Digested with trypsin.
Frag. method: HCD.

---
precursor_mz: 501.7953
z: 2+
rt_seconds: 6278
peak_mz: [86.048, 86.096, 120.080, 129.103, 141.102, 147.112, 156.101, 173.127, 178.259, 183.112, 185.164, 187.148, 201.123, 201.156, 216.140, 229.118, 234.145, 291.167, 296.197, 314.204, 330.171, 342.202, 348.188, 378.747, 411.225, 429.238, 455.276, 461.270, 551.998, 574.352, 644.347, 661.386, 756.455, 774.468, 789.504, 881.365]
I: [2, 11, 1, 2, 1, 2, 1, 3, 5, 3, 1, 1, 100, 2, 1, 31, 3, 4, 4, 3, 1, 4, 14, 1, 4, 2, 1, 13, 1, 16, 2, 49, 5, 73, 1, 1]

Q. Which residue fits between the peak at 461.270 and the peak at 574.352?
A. Subtraction gives 113.082, which matches the residue mass of leucine or isoleucine (L/I) (113.084).

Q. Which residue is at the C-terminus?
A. K, that is, lysine.

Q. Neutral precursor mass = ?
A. 1001.576 Da, obtained as 2 × (m/z − 1.00728).

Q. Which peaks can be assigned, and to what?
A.
* 147.11 = y1 +K
* 234.15 = y2 +S
* 291.17 = y3 +G
* 348.19 = y4 +G
* 461.27 = y5 +L
* 574.35 = y6 +L
* 661.39 = y7 +S
* 774.47 = y8 +L
* 229.12 = b2 +DI
* 342.20 = b3 +L
* 429.24 = b4 +S
* 129.10 = y1-18
* 330.17 = y4-18
* 756.46 = y8-18
* 411.23 = b4-18
* 201.12 = a2
* 314.20 = a3
* 86.10 = imm(L/I)

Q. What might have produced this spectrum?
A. DILSLLGGSK [99%]

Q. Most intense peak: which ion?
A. For m/z 201.123, the assignment is a2: the first 2 residues (DI), charge 1+, minus CO.

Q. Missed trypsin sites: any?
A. No missed cleavages.